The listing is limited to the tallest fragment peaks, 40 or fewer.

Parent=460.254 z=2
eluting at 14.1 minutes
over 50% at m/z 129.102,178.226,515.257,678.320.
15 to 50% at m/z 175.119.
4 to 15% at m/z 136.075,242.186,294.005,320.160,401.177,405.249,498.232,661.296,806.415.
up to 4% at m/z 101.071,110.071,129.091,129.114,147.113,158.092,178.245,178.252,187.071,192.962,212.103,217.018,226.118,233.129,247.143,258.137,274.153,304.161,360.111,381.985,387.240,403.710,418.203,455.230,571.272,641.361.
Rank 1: LKYPNER, probability 99%
Elemental formula: C41H66N12O12 | Calculated mass: 918.4923 Da | Bond coverage: 6 of 6 | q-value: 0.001
Fragment assignments: 129.114 is immonium R, 136.075 is immonium Y, 158.092 is y1-17, 175.119 is y1, 212.103 is int. PN, 242.186 is b2, 304.161 is y2, 387.240 is b3-18, 401.177 is y3-17, 403.710 is y6^2, 405.249 is b3, 418.203 is y3, 498.232 is y4-17, 515.257 is y4, 661.296 is y5-17, 678.320 is y5, 806.415 is y6

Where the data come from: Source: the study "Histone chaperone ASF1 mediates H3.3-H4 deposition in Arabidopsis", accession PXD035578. The sample is from Arabidopsis thaliana. Experimental condition: strain: Col-0; method: IP-MS, 140 min gradient, Orbitrap. The peptides result from digestion with trypsin. The fragmentation method was HCD.